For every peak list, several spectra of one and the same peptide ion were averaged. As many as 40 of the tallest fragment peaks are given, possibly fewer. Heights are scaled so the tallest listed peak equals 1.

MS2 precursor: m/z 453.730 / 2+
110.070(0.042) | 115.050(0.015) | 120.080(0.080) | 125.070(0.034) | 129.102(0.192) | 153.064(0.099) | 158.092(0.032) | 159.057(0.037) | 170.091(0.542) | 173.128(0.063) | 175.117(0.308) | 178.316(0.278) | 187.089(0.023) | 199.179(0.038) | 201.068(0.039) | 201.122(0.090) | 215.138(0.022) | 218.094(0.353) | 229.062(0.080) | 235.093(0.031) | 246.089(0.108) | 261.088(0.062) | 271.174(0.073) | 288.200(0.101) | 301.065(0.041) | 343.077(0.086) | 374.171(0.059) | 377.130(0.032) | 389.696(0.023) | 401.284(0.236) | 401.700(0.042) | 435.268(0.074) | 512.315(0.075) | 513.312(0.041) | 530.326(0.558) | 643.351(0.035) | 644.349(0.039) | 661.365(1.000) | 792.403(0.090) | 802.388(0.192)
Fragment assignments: 175.117 y1 +R, 288.200 y2 +I, 401.284 y3 +L, 530.326 y4 +E, 661.365 y5 +M, 792.403 y6 +M, 246.089 b2 +NM, 377.130 b3 +M, 158.092 y1-NH3, 271.174 y2-NH3, 512.315 y4-H2O, 643.351 y5-H2O, 229.062 b2-NH3, 218.094 a2, 261.088 internal-ME, 374.171 internal-MEL, 513.312 y4-H2O isotope
Best hit: NMMELIR
Estimated confidence: 99%
PTMs: none | Calculated mass: 905.4463 Da | Backbone bonds with an ion: 6 of 6 | Organism: Escherichia coli | Order not shown by the fragments: none

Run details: The material is from Escherichia coli. The fragments were produced by HCD.